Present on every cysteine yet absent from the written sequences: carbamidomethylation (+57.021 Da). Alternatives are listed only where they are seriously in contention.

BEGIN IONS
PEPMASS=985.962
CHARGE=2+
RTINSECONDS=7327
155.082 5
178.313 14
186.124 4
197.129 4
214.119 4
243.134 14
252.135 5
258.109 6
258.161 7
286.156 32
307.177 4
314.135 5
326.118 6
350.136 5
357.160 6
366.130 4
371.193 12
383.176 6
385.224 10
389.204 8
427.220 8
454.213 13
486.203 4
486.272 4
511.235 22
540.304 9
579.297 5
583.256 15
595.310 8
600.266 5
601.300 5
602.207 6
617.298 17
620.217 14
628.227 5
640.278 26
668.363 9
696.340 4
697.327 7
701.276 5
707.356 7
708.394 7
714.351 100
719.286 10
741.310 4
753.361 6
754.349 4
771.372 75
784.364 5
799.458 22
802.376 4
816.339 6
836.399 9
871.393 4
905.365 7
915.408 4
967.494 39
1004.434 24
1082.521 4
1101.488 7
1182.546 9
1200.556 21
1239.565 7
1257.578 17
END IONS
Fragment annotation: 389.204 is y3 +QEL, 617.298 is y5 +PM, 714.351 is y6 +P, 771.372 is y7 +G, 967.494 is y9 +PV, 1082.521 is y10 +D, 286.156 is b2 +VW, 385.224 is b3 +V, 486.272 is b4 +T, 601.300 is b5 +D, 802.376 is b8 +GGS, 1004.434 is b10 +SD, 1101.488 is b11 +P, 1200.556 is b12 +V, 1257.578 is b13 +G, 243.134 is y2-H2O, 371.193 is y3-H2O, 600.266 is y5-NH3, 696.340 is y6-H2O, 753.361 is y7-H2O, 754.349 is y7-NH3, 697.327 is b7-H2O, 784.364 is b8-H2O, 871.393 is b9-H2O, 1182.546 is b12-H2O, 1239.565 is b13-H2O, 258.161 is a2, 155.082 is internal-GP, 197.129 is internal-PV, 252.135 is internal-GPP, 258.109 is internal-QE, 357.160 is internal-PMQ, 383.176 is internal-GPPM, 454.213 is internal-PPMQ, 486.203 is internal-PMQE, 579.297 is internal-PVGPPM, 583.256 is internal-PPMQE
Sequence: VWVTDGGSSDPVGPPMQEL
ID confidence: very strong
Modified residues: none
Chemical formula: C86H131N21O30S
Theoretical neutral mass: 1969.9091 Da
Intensity explained: 69%
Cleavages seen: 12 of 18
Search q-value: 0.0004
Species: Homo sapiens
Order not fixed by the main ion series: V1-W2, G6-S8, P15-M16, Q17-L19

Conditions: The biological source of the sample is Homo sapiens. Conditions of this sample: method: Orbitrap Fusion Lumos, chymotrypsin digest, EThcD. Protein digestion was performed with chymotrypsin. The method of fragmentation was HCD.